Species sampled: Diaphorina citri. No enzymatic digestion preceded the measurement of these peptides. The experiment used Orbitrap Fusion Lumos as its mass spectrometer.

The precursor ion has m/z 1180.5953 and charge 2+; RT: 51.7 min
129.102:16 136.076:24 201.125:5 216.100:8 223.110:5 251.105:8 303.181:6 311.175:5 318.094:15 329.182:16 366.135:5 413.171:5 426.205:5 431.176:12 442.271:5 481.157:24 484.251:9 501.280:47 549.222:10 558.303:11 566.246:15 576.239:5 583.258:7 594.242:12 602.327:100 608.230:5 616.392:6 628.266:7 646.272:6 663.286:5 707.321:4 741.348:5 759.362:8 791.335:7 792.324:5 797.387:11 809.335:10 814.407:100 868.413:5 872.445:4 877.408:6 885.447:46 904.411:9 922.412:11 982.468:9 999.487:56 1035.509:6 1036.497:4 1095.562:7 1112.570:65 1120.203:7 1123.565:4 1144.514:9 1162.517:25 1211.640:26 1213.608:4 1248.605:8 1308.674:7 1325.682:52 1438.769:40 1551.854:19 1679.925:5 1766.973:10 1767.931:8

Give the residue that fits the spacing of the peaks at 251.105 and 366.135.
Spacing 115.030 -> aspartate (D), residue mass 115.027.

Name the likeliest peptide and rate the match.
1. YSDDLSQLLNVLNAPDTPTGRA [very strong]

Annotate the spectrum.
136.08 imm(Y), 201.13 int. LS, 216.10 int. SQ, 223.11 a(2), 251.11 b(2), 303.18 y(3), 311.18 int. LSQ-H2O, 318.09 int. SDD, 329.18 int. LSQ, 366.14 b(3), 431.18 int. SDDL, 442.27 int. LSQL, 481.16 b(4), 484.25 y(5)-NH3, 501.28 y(5), 566.25 a(5), 576.24 b(5)-H2O, 594.24 b(5), 602.33 y(6), 797.39 y(8)-NH3, 809.34 b(7), 814.41 y(8), 868.41 y(9)-NH3, 885.45 y(9), 904.41 b(8)-H2O, 922.41 b(8), 982.47 y(10)-NH3, 999.49 y(10), 1035.51 b(9), 1112.57 y(11), 1211.64 y(12), 1248.61 b(11), 1308.67 y(13)-NH3, 1325.68 y(13), 1438.77 y(14), 1551.85 y(15), 1679.93 y(16)

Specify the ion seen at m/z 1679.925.
m/z 1679.925 represents y(16), namely the last 16 residues (QLLNVLNAPDTPTGRA), charge 1+.

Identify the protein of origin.
LOW QUALITY PROTEIN: tachykinins (LOC113472958, A0A3Q0JJI7), residues 153 to 174 (other genes whose proteins hold it: 1).

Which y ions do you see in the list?
y3, y5, y6, y8, y9, y10, y11, y12, y13, y14, y15 and y16.

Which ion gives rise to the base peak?
m/z 602.327 is due to y(6), that is, the last 6 residues (TPTGRA), charge 1+.